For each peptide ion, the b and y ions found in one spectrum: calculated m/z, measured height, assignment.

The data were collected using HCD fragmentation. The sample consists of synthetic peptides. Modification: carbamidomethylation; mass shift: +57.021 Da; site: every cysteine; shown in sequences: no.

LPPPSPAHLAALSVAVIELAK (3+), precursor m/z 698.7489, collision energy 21
211.1441 25 <b(2)>
455.7609 7 <b(9)++>
491.2794 8 <b(10)++>
526.7980 16 <b(11)++>
573.3607 7 <y(5)>
583.3400 12 <b(12)++>
626.8561 8 <b(13)++>
672.4291 7 <y(6)>
676.3903 4 <b(14)++>
711.9088 10 <b(15)++>
743.4662 20 <y(7)>
761.4431 6 <b(16)++>
842.5346 4 <y(8)>
882.5063 5 <b(18)++>
894.0249 7 <y(18)++>
929.5666 16 <y(9)>
942.5513 100 <y(19)++>
1042.6506 5 <y(10)>
1113.6877 4 <y(11)>

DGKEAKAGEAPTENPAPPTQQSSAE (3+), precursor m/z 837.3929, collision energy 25
148.0604 11 <y(1)>
219.0975 14 <y(2)>
301.1506 1 <b(3)>
306.1296 4 <y(3)>
393.1616 8 <y(4)>
430.1932 2 <b(4)>
443.7169 3 <b(9)++>
479.2354 6 <b(10)++>
501.2303 5 <b(5)>
521.2202 6 <y(5)>
527.7618 1 <b(11)++>
578.2856 3 <b(12)++>
629.3253 3 <b(6)>
642.8069 11 <b(13)++>
649.2787 2 <y(6)>
699.8284 29 <b(14)++>
748.3548 8 <b(15)++>
783.8734 100 <b(16)++>
832.3997 6 <b(17)++>
847.3792 5 <y(8)>
886.4265 3 <b(9)>
931.4500 6 <b(19)++>
944.4319 78 <y(9)>
957.4636 5 <b(10)>
995.4792 11 <b(20)++>
1015.4691 1 <y(10)>
1059.5085 8 <b(21)++>
1103.0245 5 <b(22)++>
1112.5219 6 <y(11)>
1146.5405 5 <b(23)++>
1182.0591 4 <b(24)++>
1226.5648 2 <y(12)>
1284.6067 1 <b(13)>
1398.6495 1 <b(14)>

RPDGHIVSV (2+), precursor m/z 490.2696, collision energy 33
118.0863 7 <y(1)>
205.1183 21 <y(2)>
282.1379 42 <b(5)++>
304.1867 3 <y(3)>
338.6799 35 <b(6)++>
369.1881 5 <b(3)>
388.2141 10 <b(7)++>
426.2096 2 <b(4)>
431.7301 6 <b(8)++>
563.2685 100 <b(5)>
676.3525 25 <b(6)>
775.4210 9 <b(7)>

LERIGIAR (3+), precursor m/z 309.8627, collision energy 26
123.5817 1 <y(2)++>
175.1190 4 <y(1)>
180.1237 1 <y(3)++>
200.1212 1 <b(3)++>
243.1339 1 <b(2)>
246.1561 6 <y(2)>
256.6632 1 <b(4)++>
265.1765 1 <y(5)++>
285.1739 1 <b(5)++>
343.2270 17 <y(6)++>
359.2401 2 <y(3)>
399.2350 8 <b(3)>
407.7483 100 <y(7)++>
416.2616 7 <y(4)>
512.3191 1 <b(4)>
529.3456 3 <y(5)>
569.3406 4 <b(5)>

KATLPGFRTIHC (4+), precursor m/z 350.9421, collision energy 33
179.0485 100 <y(1)>
200.1394 76 <b(2)>
256.1656 3 <b(5)++>
301.1870 87 <b(3)>
316.1074 41 <y(2)>
329.8325 30 <y(8)+++>
414.2711 19 <b(4)>
417.2080 8 <y(6)++>
429.1915 2 <y(3)>
445.7187 68 <y(7)++>
494.2451 58 <y(8)++>
530.2391 2 <y(4)>
686.3403 3 <y(5)>
833.4087 4 <y(6)>
890.4301 12 <y(7)>

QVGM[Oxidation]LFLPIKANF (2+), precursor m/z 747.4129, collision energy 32
166.0863 7 <y(1)>
228.1343 20 <b(2)>
280.1292 8 <y(2)>
285.1557 12 <b(3)>
351.1663 3 <y(3)>
432.1911 9 <b(4)>
479.2613 42 <y(4)>
545.2752 3 <b(5)>
592.3453 3 <y(5)>
689.3981 100 <y(6)>
692.3436 7 <b(6)>
802.4822 27 <y(7)>
805.4277 6 <b(7)>
949.5505 11 <y(8)>
1015.5645 4 <b(9)>
1062.6346 9 <y(9)>
1266.6915 12 <y(11)>

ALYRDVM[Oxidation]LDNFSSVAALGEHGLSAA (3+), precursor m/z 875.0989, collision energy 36
161.0921 18 <y(2)>
185.1284 36 <b(2)>
248.1241 13 <y(3)>
348.1918 9 <b(3)>
433.2155 28 <b(7)++>
504.2929 13 <b(4)>
547.2710 20 <b(9)++>
555.2885 56 <y(6)>
604.2924 27 <b(10)++>
619.3198 29 <b(5)>
677.8267 86 <b(11)++>
684.3311 8 <y(7)>
718.3882 73 <b(6)>
741.3526 57 <y(8)>
854.4366 31 <y(9)>
865.4236 100 <b(7)>
925.4738 44 <y(10)>
978.5077 45 <b(8)>
996.5109 53 <y(11)>
1093.5347 74 <b(9)>
1095.5793 23 <y(12)>
1182.6113 17 <y(13)>
1207.5776 82 <b(10)>
1269.6433 19 <y(14)>
1354.6460 10 <b(11)>

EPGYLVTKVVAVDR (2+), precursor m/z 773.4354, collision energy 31
175.1190 31 <y(1)>
227.1026 2 <b(2)>
284.1241 3 <b(3)>
290.1459 8 <y(2)>
389.2143 6 <y(3)>
444.2691 3 <y(8)++>
447.1874 8 <b(4)>
460.2514 15 <y(4)>
493.8033 5 <y(9)++>
550.3453 15 <y(10)++>
559.3198 22 <y(5)>
631.8770 7 <y(11)++>
658.3882 34 <y(6)>
659.3399 6 <b(6)>
660.3877 21 <y(12)++>
708.9141 54 <y(13)++>
760.3876 2 <b(7)>
786.4832 32 <y(7)>
887.5309 100 <y(8)>
986.5993 68 <y(9)>
1086.6194 2 <b(10)>
1099.6833 39 <y(10)>
1262.7467 3 <y(11)>
1319.7682 9 <y(12)>
1371.7518 2 <b(13)>